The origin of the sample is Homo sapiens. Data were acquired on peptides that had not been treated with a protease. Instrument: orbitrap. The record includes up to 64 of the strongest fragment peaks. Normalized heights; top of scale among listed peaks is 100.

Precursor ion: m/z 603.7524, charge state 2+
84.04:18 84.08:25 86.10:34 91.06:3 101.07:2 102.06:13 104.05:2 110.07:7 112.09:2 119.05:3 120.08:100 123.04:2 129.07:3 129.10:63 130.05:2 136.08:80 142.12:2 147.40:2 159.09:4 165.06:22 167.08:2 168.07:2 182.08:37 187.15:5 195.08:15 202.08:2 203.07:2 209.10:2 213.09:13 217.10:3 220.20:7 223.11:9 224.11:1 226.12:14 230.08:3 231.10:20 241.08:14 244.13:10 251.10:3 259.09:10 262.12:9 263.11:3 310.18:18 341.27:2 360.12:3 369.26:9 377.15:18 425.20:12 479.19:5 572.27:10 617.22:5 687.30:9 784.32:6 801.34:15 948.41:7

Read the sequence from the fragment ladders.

Precursor m/z 603.7524 at 2+ works out to 1205.490 Da neutral mass.

With water plus a proton (19.018) as the starting point, the y ladder from the C-terminus reads:
y1 182.08: +163.06 = Y
y2 310.18: +128.10 = K
y3 425.20: +115.02 = D
y4 572.27: +147.07 = F
y5 687.30: +115.03 = D
y6 801.34: +114.04 = N
y7 948.41: +147.07 = F
MH+ minus the last y ion: 258.09 = tentatively E + E

What the steps support is <258.09>FNDFDKY; they leave the rest open.

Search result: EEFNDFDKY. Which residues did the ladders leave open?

258.09 = EE (calculated 258.085)
Its calculated mass is 1205.488 Da, and the precursor gives 1205.490.

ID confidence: 99%
Assigned peaks: 84.04 immonium E-18 | 84.08 immonium K-17 | 102.06 a1 | 120.08 immonium F | 136.08 immonium Y | 182.08 y1 | 202.08 ND-28 internal | 230.08 ND internal | 231.10 a2 | 241.08 b2-18 | 244.13 DK internal | 259.09 b2 | 262.12 FN internal | 263.11 DF internal | 310.18 y2 | 377.15 FND internal | 425.20 y3 | 572.27 y4 | 617.22 b5-18 | 687.30 y5 | 784.32 y6-17 | 801.34 y6 | 948.41 y7